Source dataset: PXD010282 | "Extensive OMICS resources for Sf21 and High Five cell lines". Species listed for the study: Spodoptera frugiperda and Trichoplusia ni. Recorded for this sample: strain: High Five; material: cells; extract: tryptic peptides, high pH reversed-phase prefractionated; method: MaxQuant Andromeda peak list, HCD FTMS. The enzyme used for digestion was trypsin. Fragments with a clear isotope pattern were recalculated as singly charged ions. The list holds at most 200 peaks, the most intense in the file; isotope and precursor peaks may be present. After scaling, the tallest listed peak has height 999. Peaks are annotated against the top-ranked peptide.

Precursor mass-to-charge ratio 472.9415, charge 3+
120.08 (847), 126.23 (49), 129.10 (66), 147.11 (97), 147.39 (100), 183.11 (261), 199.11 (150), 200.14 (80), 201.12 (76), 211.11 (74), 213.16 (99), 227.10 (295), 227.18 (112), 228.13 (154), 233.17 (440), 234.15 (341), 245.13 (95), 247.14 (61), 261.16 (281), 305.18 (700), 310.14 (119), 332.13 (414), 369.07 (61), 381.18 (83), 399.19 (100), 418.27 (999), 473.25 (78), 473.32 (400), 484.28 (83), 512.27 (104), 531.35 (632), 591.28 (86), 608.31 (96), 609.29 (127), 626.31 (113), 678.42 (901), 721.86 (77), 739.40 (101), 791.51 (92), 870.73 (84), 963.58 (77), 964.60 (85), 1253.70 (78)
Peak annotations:
imm(F): 120.08
y1-H2O: 129.10
y1: 147.11
internal PE-CO: 199.11
a2: 200.14
y4-NH3++: 201.12
b2-NH3: 211.11
internal PE: 227.10
internal II: 227.18
b2: 228.13
internal LF-CO: 233.17
y2: 234.15
internal LF: 261.16
y3: 305.18
internal PETA: 399.19
y4: 418.27
internal PETAL: 512.27
y5: 531.35
b6-H2O: 608.31
b6-NH3: 609.29
b6: 626.31
y6: 678.42
b7: 739.40
y7: 791.51
y9: 963.58
b12-NH3: 1253.70
Best hit: LNPETALFIIASK - very high
Modified residues: none
Formula: C66H109N15O19
Precursor error: +0.2 ppm
Backbone bonds with an ion: 9 of 12
Measured neutral mass: 1415.803 Da
Stretches of unproven order: L1-N2, P3-E4, T5-A6